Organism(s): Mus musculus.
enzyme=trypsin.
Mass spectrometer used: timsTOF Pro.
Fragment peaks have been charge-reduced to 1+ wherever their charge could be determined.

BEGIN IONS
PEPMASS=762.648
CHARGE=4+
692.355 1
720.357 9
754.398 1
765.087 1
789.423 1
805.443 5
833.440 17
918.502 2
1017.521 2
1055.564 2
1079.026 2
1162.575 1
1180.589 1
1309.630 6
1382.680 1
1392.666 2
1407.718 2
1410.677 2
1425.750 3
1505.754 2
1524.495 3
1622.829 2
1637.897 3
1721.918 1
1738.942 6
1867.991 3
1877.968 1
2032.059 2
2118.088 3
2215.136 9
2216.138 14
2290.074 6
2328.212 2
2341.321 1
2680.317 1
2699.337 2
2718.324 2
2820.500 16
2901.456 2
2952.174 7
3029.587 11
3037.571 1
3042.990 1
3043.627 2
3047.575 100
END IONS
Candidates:
  [Gln->pyro-Glu]-QAFRPHLPSYETLVQEIHHYVTSIAK | fairly high, 90%
Mods: cyclisation to pyroglutamate on the N-terminus; Formula: C141H211N37O39; Explained intensity: 77%; Backbone bonds with an ion: 11 of 25; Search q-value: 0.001; Protein match: Midasin (Mdn1, A2ANY6); Neutral mass: 3046.563 Da; Order not fixed by the main ion series: Q1-H6, L13-V14, Q15-I17, H19-A25
Peak annotations: b6 720.36, y13-NH3++ 754.40, a7 805.44, b7 833.44, y8 918.50, b9 1017.52, y9 1055.56, b10-H2O 1162.58, b10 1180.59, b11 1309.63, a12 1382.68, b12-H2O 1392.67, b12 1410.68, y12 1425.75, b13-H2O 1505.75, b14 1622.83, y14 1637.90, y15-NH3 1721.92, y15 1738.94, y16 1867.99, y18 2118.09, y19 2215.14, y19 isotope 2216.14, y20 2328.21, b23-H2O 2699.34, b25 2901.46, precursor 3047.58